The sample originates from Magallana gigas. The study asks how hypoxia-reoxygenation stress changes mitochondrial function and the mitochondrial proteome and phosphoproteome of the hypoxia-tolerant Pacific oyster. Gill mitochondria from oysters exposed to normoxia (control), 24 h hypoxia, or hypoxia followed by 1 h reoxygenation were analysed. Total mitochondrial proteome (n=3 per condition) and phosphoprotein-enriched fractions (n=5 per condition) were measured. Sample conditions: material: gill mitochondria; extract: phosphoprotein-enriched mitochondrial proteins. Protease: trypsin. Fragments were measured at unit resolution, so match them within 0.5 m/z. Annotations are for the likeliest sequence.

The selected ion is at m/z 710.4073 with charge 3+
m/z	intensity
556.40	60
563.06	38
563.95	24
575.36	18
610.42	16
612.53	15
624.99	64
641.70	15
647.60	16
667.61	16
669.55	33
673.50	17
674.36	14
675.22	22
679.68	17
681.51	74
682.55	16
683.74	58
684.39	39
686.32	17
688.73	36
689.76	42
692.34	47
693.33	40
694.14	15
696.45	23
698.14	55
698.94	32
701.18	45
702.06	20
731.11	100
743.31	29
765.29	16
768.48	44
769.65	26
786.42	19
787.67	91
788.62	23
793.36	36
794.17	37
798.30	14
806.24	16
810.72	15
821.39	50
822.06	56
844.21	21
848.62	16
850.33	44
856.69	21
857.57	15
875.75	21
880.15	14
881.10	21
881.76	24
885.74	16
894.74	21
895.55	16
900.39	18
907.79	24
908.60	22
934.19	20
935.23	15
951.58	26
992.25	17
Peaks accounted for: y6 (556.40), y7 (669.55), y8 (768.48), y9 (881.76), b10^2+ (575.36), b11^2+ (624.99), b12^2+ (681.51), b13^2+ (731.11), b14^2+ (787.67), b19^2+ or y19-H2O^2+ (992.25), y8 isotope (769.65)
Candidate sequences:
* QGC[Carbamidomethyl]FSLLTELVLVLPGALAK - 90%
Error: +1.6 ppm | Bonds covered: 5 of 19 | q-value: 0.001 | Precursor neutral mass: 2128.200 Da